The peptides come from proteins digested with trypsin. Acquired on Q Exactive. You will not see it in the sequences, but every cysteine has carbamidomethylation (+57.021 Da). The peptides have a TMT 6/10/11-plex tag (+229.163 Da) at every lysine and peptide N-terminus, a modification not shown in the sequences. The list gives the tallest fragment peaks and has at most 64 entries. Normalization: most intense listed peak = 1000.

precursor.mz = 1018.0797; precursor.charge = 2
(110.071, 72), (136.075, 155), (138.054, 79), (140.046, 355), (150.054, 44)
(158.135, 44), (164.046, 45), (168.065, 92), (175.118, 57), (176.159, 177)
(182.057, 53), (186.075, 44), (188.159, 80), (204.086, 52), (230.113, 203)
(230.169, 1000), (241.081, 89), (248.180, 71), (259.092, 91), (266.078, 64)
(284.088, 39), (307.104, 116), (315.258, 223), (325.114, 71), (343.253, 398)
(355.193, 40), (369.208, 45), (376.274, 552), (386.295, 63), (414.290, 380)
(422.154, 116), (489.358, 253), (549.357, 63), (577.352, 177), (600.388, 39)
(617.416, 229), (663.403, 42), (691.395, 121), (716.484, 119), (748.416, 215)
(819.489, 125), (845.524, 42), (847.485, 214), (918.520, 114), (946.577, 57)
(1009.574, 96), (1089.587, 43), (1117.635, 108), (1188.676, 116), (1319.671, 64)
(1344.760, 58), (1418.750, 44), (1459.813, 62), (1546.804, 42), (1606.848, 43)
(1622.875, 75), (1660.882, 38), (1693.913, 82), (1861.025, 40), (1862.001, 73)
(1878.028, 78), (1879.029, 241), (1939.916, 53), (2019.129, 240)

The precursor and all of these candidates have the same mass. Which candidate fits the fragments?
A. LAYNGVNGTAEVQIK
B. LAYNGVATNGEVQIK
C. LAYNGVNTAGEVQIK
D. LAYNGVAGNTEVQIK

D, sequence LAYNGVAGNTEVQIK.

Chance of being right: 0.99
Matched peaks:
* 376.274 = y1
* 489.358 = y2
* 617.416 = y3
* 716.484 = y4
* 845.524 = y5
* 946.577 = y6
* 1117.635 = y8
* 1188.676 = y9
* 1344.760 = y11
* 343.253 = b1
* 414.290 = b2
* 577.352 = b3
* 691.395 = b4
* 748.416 = b5
* 847.485 = b6
* 918.520 = b7
* 1089.587 = b9
* 1319.671 = b11
* 1418.750 = b12
* 1546.804 = b13
* 600.388 = y3-NH3
* 315.258 = a1
* 386.295 = a2
* 549.357 = a3
* 663.403 = a4
* 819.489 = a6
* 1009.574 = precursor-NH3^2
* 136.075 = immonium Y
* 230.169 = cleaved tag